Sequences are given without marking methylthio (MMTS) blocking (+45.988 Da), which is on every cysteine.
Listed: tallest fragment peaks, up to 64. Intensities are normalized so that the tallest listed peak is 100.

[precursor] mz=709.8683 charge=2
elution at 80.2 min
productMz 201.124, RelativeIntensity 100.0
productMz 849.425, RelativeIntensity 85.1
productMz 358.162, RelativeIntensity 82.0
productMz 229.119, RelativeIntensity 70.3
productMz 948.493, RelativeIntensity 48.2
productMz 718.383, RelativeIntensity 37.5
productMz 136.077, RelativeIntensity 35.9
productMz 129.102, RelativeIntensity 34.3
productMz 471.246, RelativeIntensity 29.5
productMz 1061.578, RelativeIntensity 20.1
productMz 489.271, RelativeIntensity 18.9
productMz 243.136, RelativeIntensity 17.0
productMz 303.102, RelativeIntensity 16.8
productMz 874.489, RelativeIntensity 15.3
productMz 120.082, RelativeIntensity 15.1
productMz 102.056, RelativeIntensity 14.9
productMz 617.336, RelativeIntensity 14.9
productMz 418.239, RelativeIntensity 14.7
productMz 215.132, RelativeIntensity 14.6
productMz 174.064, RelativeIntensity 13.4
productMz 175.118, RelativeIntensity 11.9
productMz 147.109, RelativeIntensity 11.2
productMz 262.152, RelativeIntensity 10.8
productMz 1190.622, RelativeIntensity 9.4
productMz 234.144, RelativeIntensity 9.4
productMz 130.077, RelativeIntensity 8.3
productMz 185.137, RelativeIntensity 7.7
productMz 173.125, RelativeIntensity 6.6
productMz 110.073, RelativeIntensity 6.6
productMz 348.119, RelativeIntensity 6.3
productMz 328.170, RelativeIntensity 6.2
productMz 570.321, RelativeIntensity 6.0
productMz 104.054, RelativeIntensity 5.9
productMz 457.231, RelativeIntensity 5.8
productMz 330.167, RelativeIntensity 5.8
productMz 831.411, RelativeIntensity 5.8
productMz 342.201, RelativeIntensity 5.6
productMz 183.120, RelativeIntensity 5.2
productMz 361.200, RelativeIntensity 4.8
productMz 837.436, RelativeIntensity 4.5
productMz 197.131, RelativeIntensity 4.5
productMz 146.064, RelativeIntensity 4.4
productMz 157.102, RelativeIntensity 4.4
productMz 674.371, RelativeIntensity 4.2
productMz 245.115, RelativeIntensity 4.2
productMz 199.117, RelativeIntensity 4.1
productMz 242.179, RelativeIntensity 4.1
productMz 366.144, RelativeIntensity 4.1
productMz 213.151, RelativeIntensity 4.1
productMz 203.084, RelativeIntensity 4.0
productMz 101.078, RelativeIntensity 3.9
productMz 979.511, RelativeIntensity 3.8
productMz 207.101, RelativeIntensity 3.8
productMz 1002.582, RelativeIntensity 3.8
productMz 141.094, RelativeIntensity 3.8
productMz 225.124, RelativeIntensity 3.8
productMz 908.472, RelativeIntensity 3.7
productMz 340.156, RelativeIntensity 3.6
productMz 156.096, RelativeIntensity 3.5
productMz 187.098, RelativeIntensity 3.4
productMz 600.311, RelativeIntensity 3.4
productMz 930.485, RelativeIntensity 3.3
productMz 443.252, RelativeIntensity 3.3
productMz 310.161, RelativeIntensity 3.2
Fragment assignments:
y_1	175.118
y_2	262.152
y_4	418.239
y_6	617.336
y_7	718.383
y_8	849.425
y_9	948.493
y_10	1061.578
y_11	1190.622
b_2	229.119
b_3	358.162
b_4	471.246
b_5	570.321
y_6-NH3	600.311
y_8-H2O	831.411
y_9-H2O	930.485
a_2	201.124
a_3	330.167
a_4	443.252
internal IE-H2O	225.124
internal IE	243.136
internal ELV	342.201
imm E	102.056
imm M	104.054
Best candidate: DIELVMTQAGVSR, firm
Mods: none; Elemental formula: C59H103N17O21S; Calculated mass: 1417.7235 Da; Bonds covered: 9 of 12; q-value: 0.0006
Likely interfering peptide: DSYAAAYGEDLLK, 2+, precursor 708.34. Ions: y_6 674.371, y_7 837.436, y_8 908.472, y_9 979.511

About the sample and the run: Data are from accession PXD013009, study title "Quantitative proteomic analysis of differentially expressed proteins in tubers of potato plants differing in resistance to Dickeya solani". Derived from Solanum tuberosum. The study compares tuber proteomes of potato cultivars and diploid Solanum hybrid clones that are highly resistant or susceptible to the soft-rot bacterium Dickeya solani. Tubers were wounded and inoculated with bacteria, mock-inoculated with water, or left intact, and sampled 8 hours later for label-free proteomics. Lyophilized tuber tissue solubilized in ammonium bicarbonate/SDS, acetone precipitated, Lys-C and trypsin digested; nanoACQUITY BEH C18 nano-LC (5-35% acetonitrile, 180 min) coupled to Q Exactive, data-dependent MS/MS. Experimental condition: material: tuber tissue. Digest: trypsin. Instrument of acquisition: Q Exactive.